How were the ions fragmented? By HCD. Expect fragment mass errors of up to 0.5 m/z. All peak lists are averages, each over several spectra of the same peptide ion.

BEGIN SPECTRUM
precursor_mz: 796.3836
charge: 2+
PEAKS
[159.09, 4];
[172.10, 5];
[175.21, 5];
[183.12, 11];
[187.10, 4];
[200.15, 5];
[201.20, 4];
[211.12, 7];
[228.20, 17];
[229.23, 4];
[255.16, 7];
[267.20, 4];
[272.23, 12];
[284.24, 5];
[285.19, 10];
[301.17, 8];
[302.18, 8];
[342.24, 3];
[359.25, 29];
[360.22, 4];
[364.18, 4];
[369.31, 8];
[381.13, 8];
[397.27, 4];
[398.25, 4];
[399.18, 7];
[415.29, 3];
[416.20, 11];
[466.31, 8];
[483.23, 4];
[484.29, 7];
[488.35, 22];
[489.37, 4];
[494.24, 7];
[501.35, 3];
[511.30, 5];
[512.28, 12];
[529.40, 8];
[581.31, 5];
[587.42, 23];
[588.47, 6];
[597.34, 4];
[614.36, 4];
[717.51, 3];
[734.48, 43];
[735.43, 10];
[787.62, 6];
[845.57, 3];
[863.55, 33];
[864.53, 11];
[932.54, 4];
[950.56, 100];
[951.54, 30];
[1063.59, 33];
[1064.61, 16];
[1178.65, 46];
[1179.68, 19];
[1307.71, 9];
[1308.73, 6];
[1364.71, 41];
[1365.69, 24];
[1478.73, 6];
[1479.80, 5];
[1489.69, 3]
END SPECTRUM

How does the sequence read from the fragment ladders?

Charge 2+ and m/z 796.3836 put the neutral mass of the precursor at 1590.753 Da.

y ladder as read from the C-terminus, with water plus a proton (19.018) as the base:
y1 175.21: +156.19 = R
y2 272.23: +97.02 = P
y3 359.25: +87.02 = S
y4 488.35: +129.10 = E
y5 587.42: +99.07 = V
y6 734.48: +147.06 = F
y7 863.55: +129.07 = E
y8 950.56: +87.01 = S
y9 1063.59: +113.03 = L/I
y10 1178.65: +115.06 = D
y11 1307.71: +129.06 = E
y12 1364.71: +57.00 = G
y13 1478.73: +114.02 = N
MH+ exceeds the last y ion by 113.03, corresponding to L/I

Reading from the N-terminal end, the b series starts at a proton (1.007):
b2 228.20: +227.19 = a gap consistent with A + R, or K/Q + V, or L/I + N
b3 285.19: +56.99 = G
b5 529.40: +244.21 = a gap consistent with D + E, or F + P, or L/I + M, or M(+15.99) + P

Matched peptide: INGEDLSEFVESPR. Calculated mass: 1590.753 Da. These steps cannot tell L from I.

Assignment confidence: 99%
Ion assignments: 175.21 (y1+), 272.23 (y2+), 359.25 (y3+), 488.35 (y4+), 587.42 (y5+), 734.48 (y6+), 863.55 (y7+), 950.56 (y8+), 1063.59 (y9+), 1178.65 (y10+), 1307.71 (y11+), 1364.71 (y12+), 1478.73 (y13+), 228.20 (b2+), 285.19 (b3+), 529.40 (b5+), 255.16 (y2-NH3+), 342.24 (y3-NH3+), 717.51 (y6-NH3+), 845.57 (y7-H2O+), 932.54 (y8-H2O+), 211.12 (b2-NH3+), 267.20 (b3-H2O+), 397.27 (b4-NH3+), 511.30 (b5-H2O+), 512.28 (b5-NH3+), 200.15 (a2+), 501.35 (a5+), 614.36 (a6+), 787.62 (p-H2O++), 360.22 (y3+ isotope), 489.37 (y4+ isotope), 588.47 (y5+ isotope), 735.43 (y6+ isotope), 864.53 (y7+ isotope), 951.54 (y8+ isotope), 1064.61 (y9+ isotope), 1179.68 (y10+ isotope), 1308.73 (y11+ isotope), 1365.69 (y12+ isotope), 1479.80 (y13+ isotope)